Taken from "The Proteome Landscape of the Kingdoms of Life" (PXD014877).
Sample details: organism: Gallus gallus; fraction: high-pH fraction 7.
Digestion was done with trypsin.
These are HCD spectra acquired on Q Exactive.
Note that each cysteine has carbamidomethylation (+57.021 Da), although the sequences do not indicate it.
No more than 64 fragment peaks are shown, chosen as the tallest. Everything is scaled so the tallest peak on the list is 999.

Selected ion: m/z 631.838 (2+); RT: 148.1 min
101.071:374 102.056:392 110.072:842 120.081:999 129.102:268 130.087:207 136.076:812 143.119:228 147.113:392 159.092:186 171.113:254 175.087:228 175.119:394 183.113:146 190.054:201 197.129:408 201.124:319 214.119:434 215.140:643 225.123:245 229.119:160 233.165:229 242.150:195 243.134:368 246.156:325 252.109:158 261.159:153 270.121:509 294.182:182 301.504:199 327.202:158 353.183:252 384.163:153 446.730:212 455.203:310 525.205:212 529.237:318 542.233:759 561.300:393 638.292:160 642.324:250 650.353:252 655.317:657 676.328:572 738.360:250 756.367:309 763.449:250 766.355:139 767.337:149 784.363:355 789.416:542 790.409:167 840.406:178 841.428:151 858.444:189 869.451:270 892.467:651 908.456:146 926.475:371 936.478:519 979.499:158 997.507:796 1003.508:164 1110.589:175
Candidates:
#1 GGVLFLN[Deamidated]SLDAR 95%
Molecular formula: C56H91N15O18
Calculated mass: 1261.6667 Da
Share of listed intensity explained: 21%
Bond coverage: 7 of 11
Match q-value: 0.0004
Organism: Gallus gallus
Residues whose order the peaks leave open: G1-V3, F5-L6, L9-D10
Annotated peaks:
120.081  imm(F)
175.119  y1
214.119  b3
246.156  y2
327.202  b4
561.300  y5
676.328  y6
789.416  b8
936.478  y8